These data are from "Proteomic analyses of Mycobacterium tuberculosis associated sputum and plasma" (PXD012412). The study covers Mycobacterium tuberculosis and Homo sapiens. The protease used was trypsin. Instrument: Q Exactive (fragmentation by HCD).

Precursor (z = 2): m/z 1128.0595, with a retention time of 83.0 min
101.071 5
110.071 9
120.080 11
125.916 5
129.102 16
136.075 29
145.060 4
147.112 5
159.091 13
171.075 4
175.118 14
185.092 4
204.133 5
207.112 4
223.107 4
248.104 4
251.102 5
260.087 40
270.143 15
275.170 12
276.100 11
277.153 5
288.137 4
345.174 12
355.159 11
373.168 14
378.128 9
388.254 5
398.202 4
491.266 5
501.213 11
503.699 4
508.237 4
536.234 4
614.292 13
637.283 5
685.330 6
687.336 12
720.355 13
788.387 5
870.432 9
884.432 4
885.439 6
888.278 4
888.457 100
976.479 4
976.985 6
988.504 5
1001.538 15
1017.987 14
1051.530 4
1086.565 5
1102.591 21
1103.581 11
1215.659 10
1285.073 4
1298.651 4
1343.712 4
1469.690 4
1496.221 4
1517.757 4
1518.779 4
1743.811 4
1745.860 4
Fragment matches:
147.112	y1 +K
204.133	y2 +G
275.170	y3 +A
388.254	y4 +L
491.266	y5 +C
888.457	y9
1001.538	y10 +L
1102.591	y11 +T
1215.659	y12 +L
1343.712	y13 +Q
145.060	b2 +SG
260.087	b3 +D
373.168	b4 +L
536.234	b5 +Y
637.283	b6 +T
129.102	y1-H2O
355.159	b4-H2O
1517.757	b15-H2O
345.174	a4
508.237	a5
270.143	int PAT
277.153	int LY
288.137	int CLA
398.202	int PATQ
501.213	int PATQC
614.292	int PATQCL
101.071	immonium Q
136.075	immonium Y
Possible peptides: {"SGDLYTTSSQLTLPATQCLAGK": 0.99}
Chemical formula: C96H159N25O35S | Calculated monoisotopic mass: 2254.1151 Da | Explained intensity: 62% | Backbone bonds with an ion: 15 of 21 | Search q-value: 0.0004 | Species: Homo sapiens | Cleavage: one end was not made by the enzyme